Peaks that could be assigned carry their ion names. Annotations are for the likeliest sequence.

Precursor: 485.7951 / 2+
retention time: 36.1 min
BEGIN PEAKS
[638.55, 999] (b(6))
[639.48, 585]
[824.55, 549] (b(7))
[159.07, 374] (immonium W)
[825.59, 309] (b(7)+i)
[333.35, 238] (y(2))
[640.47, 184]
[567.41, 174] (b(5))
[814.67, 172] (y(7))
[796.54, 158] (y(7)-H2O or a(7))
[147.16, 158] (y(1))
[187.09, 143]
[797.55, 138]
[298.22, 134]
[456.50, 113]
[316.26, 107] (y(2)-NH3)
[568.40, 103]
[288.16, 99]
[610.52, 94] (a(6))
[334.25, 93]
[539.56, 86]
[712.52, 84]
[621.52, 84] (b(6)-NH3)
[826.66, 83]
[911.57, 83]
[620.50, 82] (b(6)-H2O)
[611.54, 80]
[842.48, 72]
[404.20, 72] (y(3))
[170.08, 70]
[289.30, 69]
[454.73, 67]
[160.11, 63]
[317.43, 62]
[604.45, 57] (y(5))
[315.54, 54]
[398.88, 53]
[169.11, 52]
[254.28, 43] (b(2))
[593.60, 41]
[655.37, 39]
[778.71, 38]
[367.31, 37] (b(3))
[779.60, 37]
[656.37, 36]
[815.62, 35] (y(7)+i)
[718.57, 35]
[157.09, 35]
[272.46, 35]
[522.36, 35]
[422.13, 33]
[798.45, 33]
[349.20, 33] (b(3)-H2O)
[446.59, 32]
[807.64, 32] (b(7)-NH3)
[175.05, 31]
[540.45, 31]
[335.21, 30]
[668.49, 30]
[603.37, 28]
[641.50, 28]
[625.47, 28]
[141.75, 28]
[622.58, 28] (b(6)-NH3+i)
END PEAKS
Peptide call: RPLSLAWK (0.99)
Chemical formula: C46H75N13O10 | Calculated monoisotopic mass: 969.5760 Da | Error: -0.3 ppm | Explained intensity: 54% | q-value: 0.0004

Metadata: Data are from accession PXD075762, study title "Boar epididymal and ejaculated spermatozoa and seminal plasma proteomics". organism=Sus scrofa domesticus. The sample: strain: Pietrain; material: epididymal spermatozoa; health: mature fertile; fraction: gel band 16; extract: SDS extraction, SDS-PAGE in-gel tryptic digest. Enzyme: trypsin. Mass spectrometer LTQ Orbitrap Velos, fragmentation CID. Fragments were measured at unit resolution, so match them within 0.5 m/z.